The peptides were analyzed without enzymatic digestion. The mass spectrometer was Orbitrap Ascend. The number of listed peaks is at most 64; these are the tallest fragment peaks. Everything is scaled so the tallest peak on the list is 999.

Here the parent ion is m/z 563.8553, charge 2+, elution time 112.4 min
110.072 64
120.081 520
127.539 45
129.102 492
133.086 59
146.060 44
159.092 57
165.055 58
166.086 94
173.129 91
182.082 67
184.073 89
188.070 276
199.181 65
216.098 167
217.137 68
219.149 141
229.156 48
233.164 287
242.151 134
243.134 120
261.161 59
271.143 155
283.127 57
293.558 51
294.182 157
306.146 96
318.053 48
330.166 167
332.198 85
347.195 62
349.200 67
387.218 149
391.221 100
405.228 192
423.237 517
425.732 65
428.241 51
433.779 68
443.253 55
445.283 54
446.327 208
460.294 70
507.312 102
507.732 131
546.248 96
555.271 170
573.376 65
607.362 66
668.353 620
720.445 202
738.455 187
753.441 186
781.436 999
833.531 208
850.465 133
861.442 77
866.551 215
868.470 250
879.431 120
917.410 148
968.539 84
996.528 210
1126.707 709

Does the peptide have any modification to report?
Negative.

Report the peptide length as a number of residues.
9 residues.

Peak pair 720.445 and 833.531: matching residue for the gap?
Peak-to-peak difference 113.086; matches leucine or isoleucine (L/I), residue mass 113.084.

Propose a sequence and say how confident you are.
IFKAFLLKF (prob. 0.99)

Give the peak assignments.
[(120.081, "immonium F"), (166.086, "y1"), (233.164, "a2"), (261.161, "b2"), (294.182, "y2"), (332.198, "int. AFL"), (433.779, "y7++"), (445.283, "int. AFLL"), (460.294, "b4"), (507.312, "y8++"), (607.362, "b5"), (720.445, "b6"), (738.455, "y6"), (833.531, "b7"), (866.551, "y7"), (1126.707, "precursor")]

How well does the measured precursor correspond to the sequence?
Error +0.9 ppm vs. calculated m/z 563.8548.

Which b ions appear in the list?
b2, b4, b5, b6 and b7.